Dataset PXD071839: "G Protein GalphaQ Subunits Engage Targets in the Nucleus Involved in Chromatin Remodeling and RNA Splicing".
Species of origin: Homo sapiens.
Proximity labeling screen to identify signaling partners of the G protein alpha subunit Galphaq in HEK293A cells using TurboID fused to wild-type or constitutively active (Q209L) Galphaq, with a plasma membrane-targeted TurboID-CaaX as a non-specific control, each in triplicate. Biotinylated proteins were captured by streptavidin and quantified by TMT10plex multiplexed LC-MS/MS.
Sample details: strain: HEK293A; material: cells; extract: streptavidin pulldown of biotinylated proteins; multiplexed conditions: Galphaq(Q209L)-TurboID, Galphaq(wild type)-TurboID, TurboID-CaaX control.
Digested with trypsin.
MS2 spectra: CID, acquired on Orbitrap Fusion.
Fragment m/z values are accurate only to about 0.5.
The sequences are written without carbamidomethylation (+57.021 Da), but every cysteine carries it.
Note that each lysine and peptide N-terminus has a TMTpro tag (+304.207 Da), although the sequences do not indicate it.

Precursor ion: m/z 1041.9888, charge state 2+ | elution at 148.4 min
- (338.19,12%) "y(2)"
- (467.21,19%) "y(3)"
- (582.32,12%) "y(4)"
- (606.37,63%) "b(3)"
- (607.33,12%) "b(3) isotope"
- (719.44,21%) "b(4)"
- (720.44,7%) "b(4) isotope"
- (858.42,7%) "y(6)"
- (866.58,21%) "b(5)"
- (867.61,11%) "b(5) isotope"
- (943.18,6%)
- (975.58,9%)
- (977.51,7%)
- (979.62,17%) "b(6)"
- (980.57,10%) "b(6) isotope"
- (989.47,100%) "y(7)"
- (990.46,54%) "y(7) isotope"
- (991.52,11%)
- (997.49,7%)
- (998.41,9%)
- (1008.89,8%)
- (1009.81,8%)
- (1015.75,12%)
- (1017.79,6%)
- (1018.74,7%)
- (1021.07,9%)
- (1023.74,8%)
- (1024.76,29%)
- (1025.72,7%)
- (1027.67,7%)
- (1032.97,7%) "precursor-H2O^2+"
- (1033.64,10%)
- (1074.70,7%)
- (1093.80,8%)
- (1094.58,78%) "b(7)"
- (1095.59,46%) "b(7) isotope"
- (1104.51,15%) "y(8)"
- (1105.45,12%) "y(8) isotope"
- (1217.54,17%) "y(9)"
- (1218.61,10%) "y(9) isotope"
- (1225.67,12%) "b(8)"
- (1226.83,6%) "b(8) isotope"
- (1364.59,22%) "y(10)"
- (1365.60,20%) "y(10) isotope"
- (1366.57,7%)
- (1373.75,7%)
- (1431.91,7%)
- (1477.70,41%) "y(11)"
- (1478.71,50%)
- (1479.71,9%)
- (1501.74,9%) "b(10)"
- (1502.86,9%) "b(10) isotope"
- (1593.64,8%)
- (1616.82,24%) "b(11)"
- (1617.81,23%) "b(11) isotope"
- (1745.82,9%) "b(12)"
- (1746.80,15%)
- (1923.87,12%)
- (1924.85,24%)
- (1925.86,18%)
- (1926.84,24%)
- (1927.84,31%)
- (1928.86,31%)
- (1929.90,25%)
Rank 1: GEDIFLDMFEDEYR, 99%
Modifications: only the fixed ones | Theoretical neutral mass: 2081.9577 Da | Explained intensity: 62% | Bonds covered: 9 of 13 | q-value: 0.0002 | Residues the ladder does not order: G1-D3, F9-E10, Y13-R14